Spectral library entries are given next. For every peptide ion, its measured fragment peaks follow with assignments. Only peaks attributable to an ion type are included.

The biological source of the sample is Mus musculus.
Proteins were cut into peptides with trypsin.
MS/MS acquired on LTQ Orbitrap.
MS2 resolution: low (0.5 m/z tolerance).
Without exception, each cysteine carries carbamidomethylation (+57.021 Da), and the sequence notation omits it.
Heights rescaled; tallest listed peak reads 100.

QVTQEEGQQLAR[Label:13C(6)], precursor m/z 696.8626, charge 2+
252.3 4 y2
365.4 5 y3
493.3 7 y4
524.0 3 y9-H2O++
569.4 5 b5-NH3
583.5 6 y10++
678.6 18 y6
679.5 9 y6 13C
687.9 100 precursor-H2O++
807.4 14 y7
900.5 1 b8
936.5 11 y8
1011.3 4 b9-NH3
1028.5 1 b9
1064.7 3 y9
1124.6 8 b10-NH3
1141.6 3 b10
1165.7 9 y10
1212.5 3 b11
Probability correct: 0.99

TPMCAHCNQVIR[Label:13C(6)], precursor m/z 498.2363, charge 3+
393.4 5 y3
432.3 16 y10+++
464.8 100 y11+++
486.7 50 b8++
490.0 47 b4
491.1 6 b4 13C
521.5 4 y4
582.5 34 y9++
635.4 6 y5
648.1 87 y10++
696.7 31 y11++
Probability correct: 0.99